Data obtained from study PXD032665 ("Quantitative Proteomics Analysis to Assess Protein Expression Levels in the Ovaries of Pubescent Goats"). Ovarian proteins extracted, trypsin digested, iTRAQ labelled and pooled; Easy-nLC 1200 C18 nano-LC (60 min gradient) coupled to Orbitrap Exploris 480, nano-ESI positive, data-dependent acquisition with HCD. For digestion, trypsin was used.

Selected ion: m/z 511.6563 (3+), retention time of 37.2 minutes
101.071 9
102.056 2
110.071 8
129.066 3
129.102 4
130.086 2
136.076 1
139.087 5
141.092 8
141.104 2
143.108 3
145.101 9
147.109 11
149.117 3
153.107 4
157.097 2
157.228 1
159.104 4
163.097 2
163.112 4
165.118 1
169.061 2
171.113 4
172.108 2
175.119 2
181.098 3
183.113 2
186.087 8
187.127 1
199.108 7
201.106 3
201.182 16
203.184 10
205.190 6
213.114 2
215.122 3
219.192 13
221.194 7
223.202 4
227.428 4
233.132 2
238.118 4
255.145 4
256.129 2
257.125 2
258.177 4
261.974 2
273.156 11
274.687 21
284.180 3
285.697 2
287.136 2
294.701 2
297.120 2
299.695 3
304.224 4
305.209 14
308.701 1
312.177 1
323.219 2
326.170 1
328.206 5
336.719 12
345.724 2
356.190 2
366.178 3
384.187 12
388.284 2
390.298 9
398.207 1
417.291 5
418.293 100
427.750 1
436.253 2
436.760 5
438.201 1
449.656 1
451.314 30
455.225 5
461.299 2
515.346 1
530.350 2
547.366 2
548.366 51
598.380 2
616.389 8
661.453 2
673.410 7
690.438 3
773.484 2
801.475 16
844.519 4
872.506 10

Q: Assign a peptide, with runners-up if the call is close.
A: [iTRAQ8plex]-LPTGQALPK[iTRAQ8plex] - 99%

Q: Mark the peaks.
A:
imm. Q: 101.071
internal-GQ: 186.087
internal-PTG-H2O: 238.118
internal-PTG: 256.129
y(2)²⁺: 274.687
intact tag: 305.209
internal-PTGQ: 384.187
a(1): 390.298
b(1): 418.293
y(1): 451.314
b(2): 515.346
y(2): 548.366
b(3)-H2O: 598.380
b(3): 616.389
y(3): 661.453
b(4): 673.410
b(5): 801.475
b(6): 872.506